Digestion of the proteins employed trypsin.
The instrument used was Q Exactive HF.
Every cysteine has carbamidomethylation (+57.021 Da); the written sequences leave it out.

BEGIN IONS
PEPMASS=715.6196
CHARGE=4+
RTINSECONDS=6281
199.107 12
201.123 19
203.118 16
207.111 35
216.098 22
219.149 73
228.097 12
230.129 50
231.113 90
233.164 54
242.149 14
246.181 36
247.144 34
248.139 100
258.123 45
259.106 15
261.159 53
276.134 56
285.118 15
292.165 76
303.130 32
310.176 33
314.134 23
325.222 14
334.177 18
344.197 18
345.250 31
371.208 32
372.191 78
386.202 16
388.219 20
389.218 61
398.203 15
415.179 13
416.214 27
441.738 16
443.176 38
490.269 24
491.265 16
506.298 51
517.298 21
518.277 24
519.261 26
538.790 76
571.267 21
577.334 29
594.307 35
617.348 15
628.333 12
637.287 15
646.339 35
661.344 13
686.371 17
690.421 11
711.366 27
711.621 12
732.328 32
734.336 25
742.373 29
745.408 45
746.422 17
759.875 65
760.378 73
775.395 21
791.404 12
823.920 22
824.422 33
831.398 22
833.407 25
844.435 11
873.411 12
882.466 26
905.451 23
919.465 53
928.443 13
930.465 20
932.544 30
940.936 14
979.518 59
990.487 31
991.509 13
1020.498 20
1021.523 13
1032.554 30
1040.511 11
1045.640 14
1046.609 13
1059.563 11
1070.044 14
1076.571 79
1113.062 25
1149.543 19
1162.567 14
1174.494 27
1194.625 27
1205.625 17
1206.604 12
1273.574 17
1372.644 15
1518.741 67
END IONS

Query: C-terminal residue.
Lysine (K)

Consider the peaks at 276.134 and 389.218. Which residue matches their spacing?
Observed difference: 113.084. Matching residue: leucine or isoleucine (L/I). Residue mass: 113.084.

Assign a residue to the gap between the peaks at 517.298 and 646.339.
Measured gap 129.041 versus residue mass 129.043: a match to glutamate (E).

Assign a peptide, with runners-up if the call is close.
QFLFVSSAGIYKPTDEPPHVEGDVVK
Estimated confidence: 0.99

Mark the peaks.
a2	248.139
y10	1076.571
b3-17	372.191
y10^2	538.790
internal YK	292.165
y14^2 isotope	760.378
internal FV-28	219.149
y14	1518.741
y14^2	759.875
b3	389.218
y9	979.518
b2	276.134
internal FL-28	233.164
b9-18	919.465
internal FL	261.159
b2-18	258.123
y7	745.408
internal PTDE	443.176
y2	246.181
y6	646.339
y11-18^2	594.307
internal FV	247.144
y23^3	824.422
internal SSAG	303.130
b3-18	371.208
y3	345.250
b10-18	1032.554
y21^3	742.373
precursor-17^4	711.366
y8	882.466
b4-17	519.261
y21^2	1113.062
b4-18	518.277
internal YKPT	490.269
internal PTD	314.134
y16^2	905.451
internal SAG	216.098
y15^2	823.920
y5	517.298
y22^3	775.395
internal FVS	334.177
y11	1205.625
y8^2	441.738
b5-18	617.348
b2-17	259.106
internal PTDEPP	637.287
internal AGI	242.149
precursor-17^4 isotope	711.621
internal PT	199.107
y6-18	628.333
b7-18	791.404